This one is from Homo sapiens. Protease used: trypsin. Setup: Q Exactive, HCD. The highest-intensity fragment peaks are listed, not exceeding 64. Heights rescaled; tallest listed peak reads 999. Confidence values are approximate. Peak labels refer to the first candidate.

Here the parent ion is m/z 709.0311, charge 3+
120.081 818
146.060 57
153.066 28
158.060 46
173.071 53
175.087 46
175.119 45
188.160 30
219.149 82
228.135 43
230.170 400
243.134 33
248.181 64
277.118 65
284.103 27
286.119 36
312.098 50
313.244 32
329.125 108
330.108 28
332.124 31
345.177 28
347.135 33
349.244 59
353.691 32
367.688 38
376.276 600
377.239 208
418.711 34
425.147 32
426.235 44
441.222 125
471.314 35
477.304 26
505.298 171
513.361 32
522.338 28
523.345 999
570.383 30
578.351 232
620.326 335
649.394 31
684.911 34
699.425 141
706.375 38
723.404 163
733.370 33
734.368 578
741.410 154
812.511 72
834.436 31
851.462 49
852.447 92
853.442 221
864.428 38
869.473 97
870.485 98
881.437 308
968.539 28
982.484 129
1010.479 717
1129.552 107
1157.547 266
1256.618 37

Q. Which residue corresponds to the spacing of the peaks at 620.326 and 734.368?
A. The gap comes to 114.042. The residue that fits is asparagine (N), residue mass 114.043.

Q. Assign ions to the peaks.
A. y1 +K[+229.1629] (376.276); y2 +F (523.345); y3 +W[+31.9898] (741.410); y4 +Q (869.473); y5 +V (968.539); b1 +[+229.1629]-F (377.239); b2 +Q (505.298); b3 +D (620.326); b4 +N (734.368); b5 +F (881.437); b6 +E (1010.479); b7 +F (1157.547); b8 +V (1256.618); y3-H2O (723.404); y4-H2O (851.462); y4-NH3 (852.447); a1 (349.244); a2 (477.304); a4 (706.375); a5 (853.442); a6 (982.484); a7 (1129.552); int(VQ) (228.135); int(FE) (277.118); int(QW[+31.9898]) (347.135); immonium F (120.081); whole tag (230.170)

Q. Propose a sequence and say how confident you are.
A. [+229.1629]-FQDNFEFVQW[+31.9898]FK[+229.1629] (fairly high, 90%)

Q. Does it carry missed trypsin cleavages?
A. The peptide contains none.

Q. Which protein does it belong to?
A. Microtubule-associated protein RP/EB family member 1 (MAPRE1, Q15691), residues 101 to 112.

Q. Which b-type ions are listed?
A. b1, b2, b3, b4, b5, b6, b7 and b8.

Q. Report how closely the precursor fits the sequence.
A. From the calculated m/z, 709.0314, an error of -0.4 ppm follows.